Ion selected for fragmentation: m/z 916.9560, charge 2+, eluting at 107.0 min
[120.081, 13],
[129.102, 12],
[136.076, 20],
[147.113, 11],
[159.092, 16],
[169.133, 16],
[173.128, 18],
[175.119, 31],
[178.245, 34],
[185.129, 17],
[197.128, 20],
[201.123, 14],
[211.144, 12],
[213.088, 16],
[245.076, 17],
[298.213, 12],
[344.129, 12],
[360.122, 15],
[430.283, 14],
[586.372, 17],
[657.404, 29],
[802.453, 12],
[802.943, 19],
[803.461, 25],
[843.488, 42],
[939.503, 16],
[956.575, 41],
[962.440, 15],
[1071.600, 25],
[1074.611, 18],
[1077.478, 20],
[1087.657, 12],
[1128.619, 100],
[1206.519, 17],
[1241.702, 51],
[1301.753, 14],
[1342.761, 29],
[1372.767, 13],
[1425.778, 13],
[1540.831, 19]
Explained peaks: 175.12 y1 +R; 430.28 y4 +AAL; 586.37 y6 +GV; 657.40 y7 +A; 843.49 y8 +W; 956.58 y9 +L; 1071.60 y10 +D; 1128.62 y11 +G; 1241.70 y12 +L; 1342.76 y13 +T; 344.13 b3 +MPD; 185.13 int AL; 213.09 int PD; 360.12 int PDM(ox); 159.09 immonium W
Candidate: MPDM(ox)TLGDLWAGVAALR
ID confidence: 0.75
Close rivals: M(ox)PDMTLGDLWAGVAALR (prob. 0.20)
Measured neutral mass: 1831.897 Da

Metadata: Sampled organism(s): Moorella thermoacetica ATCC 39073. Experimental condition: strain: ATCC 39073. Digest: trypsin. Mass spectrometer Orbitrap Fusion Lumos, fragmentation HCD.